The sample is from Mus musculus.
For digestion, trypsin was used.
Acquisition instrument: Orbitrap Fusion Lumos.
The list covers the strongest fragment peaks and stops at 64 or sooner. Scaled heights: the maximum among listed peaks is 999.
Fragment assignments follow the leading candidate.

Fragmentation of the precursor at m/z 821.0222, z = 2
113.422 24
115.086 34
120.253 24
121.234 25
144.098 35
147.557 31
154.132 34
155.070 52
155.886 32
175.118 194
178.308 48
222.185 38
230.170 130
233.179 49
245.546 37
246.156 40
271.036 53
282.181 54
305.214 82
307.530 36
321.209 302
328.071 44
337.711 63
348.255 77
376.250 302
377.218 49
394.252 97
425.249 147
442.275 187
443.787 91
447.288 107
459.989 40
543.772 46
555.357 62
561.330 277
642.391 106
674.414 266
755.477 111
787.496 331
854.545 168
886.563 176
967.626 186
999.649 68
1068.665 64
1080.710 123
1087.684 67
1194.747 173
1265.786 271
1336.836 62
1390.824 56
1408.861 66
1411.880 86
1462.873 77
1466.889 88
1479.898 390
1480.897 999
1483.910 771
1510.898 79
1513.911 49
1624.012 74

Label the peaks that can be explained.
175.118 y1 | 246.156 y2 | 305.214 cleaved tag | 348.255 a1 | 376.250 b1 | 425.249 y4-NH3 | 442.275 y4 | 447.288 b2 | 555.357 y5 | 561.330 b3 | 642.391 y6 | 674.414 b4 | 755.477 y7 | 787.496 b5 | 854.545 y8 | 886.563 b6 | 967.626 y9 | 999.649 b7 | 1068.665 b8-H2O | 1080.710 y10 | 1194.747 y11 | 1265.786 y12

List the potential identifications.
[+304.2071]-AANLIVLSLPVAR - confident, 99%

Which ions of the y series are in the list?
y1, y2, y4, y5, y6, y7, y8, y9, y10, y11 and y12.

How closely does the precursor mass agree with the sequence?
That is an error of -0.7 ppm, since the calculated m/z is 821.0228.

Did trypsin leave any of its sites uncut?
Zero.